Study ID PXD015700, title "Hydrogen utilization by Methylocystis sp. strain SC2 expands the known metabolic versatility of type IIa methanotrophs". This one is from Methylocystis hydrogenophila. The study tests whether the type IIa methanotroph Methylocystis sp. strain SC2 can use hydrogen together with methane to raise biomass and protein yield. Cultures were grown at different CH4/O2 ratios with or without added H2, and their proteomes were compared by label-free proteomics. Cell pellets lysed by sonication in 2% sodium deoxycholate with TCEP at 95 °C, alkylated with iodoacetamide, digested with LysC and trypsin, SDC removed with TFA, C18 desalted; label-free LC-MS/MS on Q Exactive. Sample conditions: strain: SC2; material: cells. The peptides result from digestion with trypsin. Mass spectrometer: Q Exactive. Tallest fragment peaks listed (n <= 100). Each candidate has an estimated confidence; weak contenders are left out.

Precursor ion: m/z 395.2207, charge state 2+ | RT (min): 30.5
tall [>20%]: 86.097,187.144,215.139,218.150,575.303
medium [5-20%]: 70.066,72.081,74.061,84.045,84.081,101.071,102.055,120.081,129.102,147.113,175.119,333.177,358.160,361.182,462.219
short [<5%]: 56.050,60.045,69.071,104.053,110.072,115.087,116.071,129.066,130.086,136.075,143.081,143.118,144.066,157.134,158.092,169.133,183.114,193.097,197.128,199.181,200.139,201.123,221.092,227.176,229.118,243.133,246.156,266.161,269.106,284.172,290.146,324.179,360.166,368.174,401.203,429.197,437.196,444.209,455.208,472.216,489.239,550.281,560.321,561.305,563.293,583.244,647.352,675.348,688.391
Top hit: TLLEDAK
Confidence in the match: 0.99
Monoisotopic mass: 788.4280 Da
Error: -1.4 ppm
Matched intensity: 69%
Bond coverage: 6 of 6
Observed mass: 788.427 Da
Residues the ladder does not order: none
Identified fragments:
147.113: y1
218.150: y2
333.177: y3
462.219: y4
575.303: y5
688.391: y6
215.139: b2
129.102: y1-H2O
130.086: y1-NH3
200.139: y2-H2O
201.123: y2-NH3
444.209: y4-H2O
197.128: b2-H2O
74.061: a1
187.144: a2
199.181: int. LL-CO
227.176: int. LL
243.133: int. LE
358.160: int. LED
429.197: int. LEDA
84.045: immonium E-H2O
84.081: immonium K-NH3
86.097: immonium L/I
102.055: immonium E